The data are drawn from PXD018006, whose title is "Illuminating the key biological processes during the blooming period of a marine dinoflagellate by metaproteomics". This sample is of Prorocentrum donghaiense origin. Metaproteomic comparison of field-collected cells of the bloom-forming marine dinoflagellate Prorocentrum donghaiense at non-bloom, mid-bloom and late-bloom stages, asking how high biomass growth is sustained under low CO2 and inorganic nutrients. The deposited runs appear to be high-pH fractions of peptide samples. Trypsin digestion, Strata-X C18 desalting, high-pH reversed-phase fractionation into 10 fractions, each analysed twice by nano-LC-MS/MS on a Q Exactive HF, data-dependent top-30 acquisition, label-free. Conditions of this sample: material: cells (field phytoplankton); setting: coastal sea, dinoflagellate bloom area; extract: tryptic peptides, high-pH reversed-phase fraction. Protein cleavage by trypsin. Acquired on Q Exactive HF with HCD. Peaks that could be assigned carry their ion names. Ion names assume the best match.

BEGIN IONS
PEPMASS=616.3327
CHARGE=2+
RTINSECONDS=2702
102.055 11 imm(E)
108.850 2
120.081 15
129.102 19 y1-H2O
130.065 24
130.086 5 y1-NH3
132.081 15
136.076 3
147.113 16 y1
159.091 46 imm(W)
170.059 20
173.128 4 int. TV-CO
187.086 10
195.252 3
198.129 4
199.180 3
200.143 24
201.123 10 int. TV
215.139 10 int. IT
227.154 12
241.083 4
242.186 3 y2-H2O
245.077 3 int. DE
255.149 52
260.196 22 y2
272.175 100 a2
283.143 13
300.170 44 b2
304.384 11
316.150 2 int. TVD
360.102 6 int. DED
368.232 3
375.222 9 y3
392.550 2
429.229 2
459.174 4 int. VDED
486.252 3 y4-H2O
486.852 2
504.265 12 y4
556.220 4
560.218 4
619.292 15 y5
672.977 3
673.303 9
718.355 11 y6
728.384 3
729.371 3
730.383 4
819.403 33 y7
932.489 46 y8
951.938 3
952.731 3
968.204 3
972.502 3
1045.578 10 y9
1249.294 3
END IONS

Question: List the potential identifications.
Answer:
  WLITVDEDLK | 0.99

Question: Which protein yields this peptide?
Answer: 26S proteasome non-ATPase regulatory subunit RPN1 C-terminal domain-containing protein (PCOR1329_LOCUS11768, A0ABN9QGN3, Prorocentrum cordatum), residues 30 to 39.

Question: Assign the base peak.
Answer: The peak at m/z 272.175 belongs to a2, i.e. the first 2 residues (WL), charge 1+, minus CO.